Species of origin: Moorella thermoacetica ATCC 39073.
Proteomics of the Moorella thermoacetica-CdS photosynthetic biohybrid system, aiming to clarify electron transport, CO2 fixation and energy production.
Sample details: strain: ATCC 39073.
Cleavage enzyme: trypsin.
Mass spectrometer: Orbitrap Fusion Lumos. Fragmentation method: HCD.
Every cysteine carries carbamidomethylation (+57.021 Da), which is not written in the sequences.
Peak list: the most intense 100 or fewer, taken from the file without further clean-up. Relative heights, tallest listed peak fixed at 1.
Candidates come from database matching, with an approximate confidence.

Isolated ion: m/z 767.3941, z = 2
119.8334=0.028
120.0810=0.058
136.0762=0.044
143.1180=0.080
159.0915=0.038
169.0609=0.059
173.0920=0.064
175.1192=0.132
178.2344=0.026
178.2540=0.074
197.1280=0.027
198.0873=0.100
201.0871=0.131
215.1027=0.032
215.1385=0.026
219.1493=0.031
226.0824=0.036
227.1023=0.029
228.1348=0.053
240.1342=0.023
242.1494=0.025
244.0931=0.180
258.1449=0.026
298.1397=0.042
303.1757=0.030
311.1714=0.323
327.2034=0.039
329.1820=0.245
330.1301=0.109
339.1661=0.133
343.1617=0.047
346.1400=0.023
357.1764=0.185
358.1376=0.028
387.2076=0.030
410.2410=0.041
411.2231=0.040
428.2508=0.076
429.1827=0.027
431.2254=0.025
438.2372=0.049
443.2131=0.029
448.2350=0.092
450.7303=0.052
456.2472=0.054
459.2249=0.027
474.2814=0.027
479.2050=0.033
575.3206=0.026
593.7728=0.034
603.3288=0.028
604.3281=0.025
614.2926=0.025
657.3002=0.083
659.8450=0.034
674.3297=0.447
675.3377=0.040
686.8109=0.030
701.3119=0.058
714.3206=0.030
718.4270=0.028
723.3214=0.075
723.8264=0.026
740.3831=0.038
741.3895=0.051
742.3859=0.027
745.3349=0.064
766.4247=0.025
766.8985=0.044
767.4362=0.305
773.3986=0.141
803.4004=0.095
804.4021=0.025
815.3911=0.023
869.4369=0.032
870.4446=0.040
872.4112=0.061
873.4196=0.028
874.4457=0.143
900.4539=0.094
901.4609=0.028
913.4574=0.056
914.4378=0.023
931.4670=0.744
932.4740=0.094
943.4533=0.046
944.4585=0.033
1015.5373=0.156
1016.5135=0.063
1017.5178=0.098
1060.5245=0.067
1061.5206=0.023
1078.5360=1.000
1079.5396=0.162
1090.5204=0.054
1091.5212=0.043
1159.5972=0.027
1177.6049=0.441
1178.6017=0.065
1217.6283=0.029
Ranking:
1. EGGIVFGTVPEMAAR - confident, 99%
Modified residues: none | Calculated monoisotopic mass: 1532.7657 Da | Matched intensity: 59% | Bond coverage: 9 of 14 | Observed mass: 1532.774 Da | Order taken from the database: E1-G3, P10-E11, M12-A14
Assignments:
175.1192,y1
448.2350,y4
674.3297,y6
773.3986,y7
874.4457,y8
931.4670,y9
1078.5360,y10
1177.6049,y11
244.0931,b3
357.1764,b4
456.2472,b5
657.3002,y6-NH3
913.4574,y9-H2O
914.4378,y9-NH3
1060.5245,y10-H2O
1159.5972,y11-H2O
169.0609,b2-H2O
226.0824,b3-H2O
339.1661,b4-H2O
438.2372,b5-H2O
329.1820,a4
428.2508,a5
197.1280,int. VP
227.1023,int. PE
228.1348,int. GGI
240.1342,int. GTV-H2O
258.1449,int. GTV
327.2034,int. GGIV
429.1827,int. PEMA
120.0810,immonium F
675.3377,y6 M+1
932.4740,y9 M+1
1061.5206,y10-H2O M+1
1079.5396,y10 M+1
1178.6017,y11 M+1